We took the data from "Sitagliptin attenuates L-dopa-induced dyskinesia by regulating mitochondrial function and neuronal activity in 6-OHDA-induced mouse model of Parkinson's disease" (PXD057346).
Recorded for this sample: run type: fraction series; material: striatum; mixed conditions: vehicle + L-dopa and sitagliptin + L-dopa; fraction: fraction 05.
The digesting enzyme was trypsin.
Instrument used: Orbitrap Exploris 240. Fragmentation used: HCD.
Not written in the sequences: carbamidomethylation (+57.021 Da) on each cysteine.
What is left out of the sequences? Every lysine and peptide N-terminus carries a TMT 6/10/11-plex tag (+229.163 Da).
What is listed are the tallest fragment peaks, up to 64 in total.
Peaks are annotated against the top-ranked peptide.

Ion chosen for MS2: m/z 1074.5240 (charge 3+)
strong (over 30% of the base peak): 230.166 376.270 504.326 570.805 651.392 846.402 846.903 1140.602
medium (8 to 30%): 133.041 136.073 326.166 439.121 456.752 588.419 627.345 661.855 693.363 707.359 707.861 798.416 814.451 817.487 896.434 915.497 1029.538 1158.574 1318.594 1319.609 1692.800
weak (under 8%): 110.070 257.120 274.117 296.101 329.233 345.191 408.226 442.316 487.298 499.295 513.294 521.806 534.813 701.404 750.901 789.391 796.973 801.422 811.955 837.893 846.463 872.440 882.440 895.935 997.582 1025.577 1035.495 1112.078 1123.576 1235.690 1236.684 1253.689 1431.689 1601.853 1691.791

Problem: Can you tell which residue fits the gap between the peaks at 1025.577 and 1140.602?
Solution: With a residue mass of 115.027, aspartate (D) matches the gap of 115.025.

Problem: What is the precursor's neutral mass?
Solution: Mass (neutral) 3220.550 Da, computed as (m/z − 1.00728) × 3.

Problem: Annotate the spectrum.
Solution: 376.270 [y1 +K]; 504.326 [y2 +Q]; 651.392 [y3 +F]; 814.451 [y4 +Y]; 915.497 [y5 +T]; 1029.538 [y6 +N]; 1158.574 [y7 +E]; 1431.689 [y9 +LC]; 345.191 [b1 +D]; 701.404 [b4 +RLS]; 408.226 [b5(2+) +N]; 456.752 [b6(2+) +P]; 1025.577 [b7 +L]; 513.294 [b7(2+)]; 1140.602 [b8 +D]; 570.805 [b8(2+)]; 1253.689 [b9 +I]; 627.345 [b9(2+)]; 707.359 [b10(2+) +C]; 1691.791 [b12 +YD]; 846.402 [b12(2+)]; 895.935 [b13(2+) +V]; 487.298 [y2-NH3]; 798.416 [b5-NH3]; 1123.576 [b8-NH3]; 837.893 [b12-NH3(2+)]; 997.582 [a7]; 274.117 [IC internal]; 326.166 [PLD internal]; 439.121 [CYD internal]; 133.041 [imm(C(cam))]; 136.073 [imm(Y)]; 230.166 [tag ion]; 707.861 [b10(2+) iso1]; 846.903 [b12(2+) iso1]; 896.434 [b13(2+) iso1]; 1692.800 [b12 iso1]

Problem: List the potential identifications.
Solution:
* DRLSNPLDICYDVLCENTYFQK 0.99

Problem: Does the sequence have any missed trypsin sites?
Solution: 1 (after R2).